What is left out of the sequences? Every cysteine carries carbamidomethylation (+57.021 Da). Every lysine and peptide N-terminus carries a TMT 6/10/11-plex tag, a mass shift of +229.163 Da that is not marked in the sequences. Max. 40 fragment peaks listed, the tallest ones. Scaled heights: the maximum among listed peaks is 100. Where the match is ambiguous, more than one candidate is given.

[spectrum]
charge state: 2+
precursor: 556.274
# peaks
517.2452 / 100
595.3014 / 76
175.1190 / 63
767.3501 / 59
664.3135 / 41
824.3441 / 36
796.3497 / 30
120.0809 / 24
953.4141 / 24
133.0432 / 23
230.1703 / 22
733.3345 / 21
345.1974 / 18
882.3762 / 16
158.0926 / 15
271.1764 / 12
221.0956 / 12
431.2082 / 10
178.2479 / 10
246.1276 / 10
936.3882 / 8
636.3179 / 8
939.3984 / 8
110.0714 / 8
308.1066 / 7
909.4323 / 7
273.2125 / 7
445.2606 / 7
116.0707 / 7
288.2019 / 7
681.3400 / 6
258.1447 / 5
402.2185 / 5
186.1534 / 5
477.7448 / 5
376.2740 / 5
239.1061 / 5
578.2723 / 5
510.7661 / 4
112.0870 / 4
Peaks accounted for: 175.1190 y1 | 288.2019 y2 | 595.3014 y4 | 767.3501 y6 | 345.1974 b1 | 402.2185 b2 | 517.2452 b3 | 664.3135 b4 | 824.3441 b5 | 158.0926 y1-NH3 | 271.1764 y2-NH3 | 431.2082 y3-NH3 | 578.2723 y4-NH3 | 636.3179 a4 | 796.3497 a5 | 308.1066 int. FC | 112.0870 imm. R-NH3 | 120.0809 imm. F | 133.0432 imm. C(cam) | 230.1703 intact tag
Likeliest peptide: DGDFCIR
Estimated confidence: 99%
Chemical formula: C44[13C]4H75N12[15N]O15S | Monoisotopic mass: 1110.5331 Da | Matched intensity: 76% | From protein: Calpain-2 catalytic subunit (CAPN2, P17655) | Protein positions: 494-500 | Organism: Homo sapiens | Order not fixed by the main ion series: none

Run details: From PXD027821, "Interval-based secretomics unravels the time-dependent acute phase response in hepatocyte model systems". Organism(s): Homo sapiens. Conditions of this sample: material: secretome (cell culture supernatant). Proteins were subjected to digestion with trypsin. The spectra were recorded on Q Exactive.